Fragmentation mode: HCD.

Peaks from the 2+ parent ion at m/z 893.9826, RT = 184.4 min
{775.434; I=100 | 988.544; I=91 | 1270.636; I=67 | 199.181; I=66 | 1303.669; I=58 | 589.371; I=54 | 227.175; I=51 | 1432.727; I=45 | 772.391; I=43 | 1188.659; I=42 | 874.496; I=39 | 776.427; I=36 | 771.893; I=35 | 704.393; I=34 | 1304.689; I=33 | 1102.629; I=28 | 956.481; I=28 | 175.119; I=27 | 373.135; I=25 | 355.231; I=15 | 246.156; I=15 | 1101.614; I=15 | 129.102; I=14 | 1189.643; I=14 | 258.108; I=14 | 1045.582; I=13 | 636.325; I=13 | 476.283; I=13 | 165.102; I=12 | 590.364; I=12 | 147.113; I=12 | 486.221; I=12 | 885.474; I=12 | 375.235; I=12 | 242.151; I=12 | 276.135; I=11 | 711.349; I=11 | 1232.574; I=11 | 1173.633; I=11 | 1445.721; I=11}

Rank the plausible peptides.
LLQEDSLNVADLTSLR (99%)

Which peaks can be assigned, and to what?
| m/z | ion |
|---|---|
| 175.119 | y_1 |
| 199.181 | a_2 |
| 227.175 | b_2 |
| 242.151 | internal LQ |
| 258.108 | internal QE |
| 355.231 | b_3 |
| 373.135 | internal QED |
| 375.235 | y_3 |
| 476.283 | y_4 |
| 486.221 | internal LQED |
| 589.371 | y_5 |
| 704.393 | y_6 |
| 771.893 | y_14-H2O 2+ |
| 772.391 | y_14-NH3 2+ |
| 775.434 | y_7 |
| 874.496 | y_8 |
| 885.474 | parent-NH3 2+ |
| 988.544 | y_9 |
| 1101.614 | y_10 |
| 1188.659 | y_11 |
| 1303.669 | y_12 |
| 1432.727 | y_13 |

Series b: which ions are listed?
b2 and b3.